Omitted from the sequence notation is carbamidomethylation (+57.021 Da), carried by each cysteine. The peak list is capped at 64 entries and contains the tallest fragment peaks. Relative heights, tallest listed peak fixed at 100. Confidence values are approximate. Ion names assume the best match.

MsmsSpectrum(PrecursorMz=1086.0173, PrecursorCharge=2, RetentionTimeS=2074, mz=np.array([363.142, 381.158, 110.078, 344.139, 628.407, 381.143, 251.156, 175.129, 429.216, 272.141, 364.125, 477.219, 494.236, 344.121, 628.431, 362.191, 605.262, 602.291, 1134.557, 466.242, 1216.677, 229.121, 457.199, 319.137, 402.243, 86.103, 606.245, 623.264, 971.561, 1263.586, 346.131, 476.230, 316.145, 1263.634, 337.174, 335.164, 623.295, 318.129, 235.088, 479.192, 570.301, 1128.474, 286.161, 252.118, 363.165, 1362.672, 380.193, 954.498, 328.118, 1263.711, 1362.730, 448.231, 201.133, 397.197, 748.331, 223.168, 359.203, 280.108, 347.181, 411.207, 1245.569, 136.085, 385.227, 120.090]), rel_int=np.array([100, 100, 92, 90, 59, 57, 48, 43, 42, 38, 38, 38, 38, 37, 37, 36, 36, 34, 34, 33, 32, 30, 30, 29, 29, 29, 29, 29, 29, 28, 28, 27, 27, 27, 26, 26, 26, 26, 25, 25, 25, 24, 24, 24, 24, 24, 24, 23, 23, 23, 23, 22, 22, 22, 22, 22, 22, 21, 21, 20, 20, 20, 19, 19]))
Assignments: 272.141 y2-NH3; 344.121 int(PMD); 363.142 b3-H2O; 364.125 b3-NH3; 380.193 int(HLE); 381.158 b3; 385.227 y3-NH3; 402.243 y3; 411.207 int(LEW-H2O); 429.216 int(LEW); 466.242 a4; 476.230 b4-H2O; 477.219 b4-NH3; 494.236 b4; 570.301 int(PMDIL); 605.262 b5-H2O; 606.245 b5-NH3; 623.264 b5; 623.295 y10-H2O++; 628.407 y5; 954.498 y8-NH3; 971.561 y8; 1134.557 y9; 1263.634 y10; 1362.730 y11
Call: ENHLEWVEYPMDILLNR, probability 0.50; ENHLEWVEYPMDILINR, probability 0.50
Neutral mass: 2170.020 Da

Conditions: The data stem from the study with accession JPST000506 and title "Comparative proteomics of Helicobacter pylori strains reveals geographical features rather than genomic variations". Sample conditions: organism: Helicobacter pylori. Cleavage enzyme: trypsin.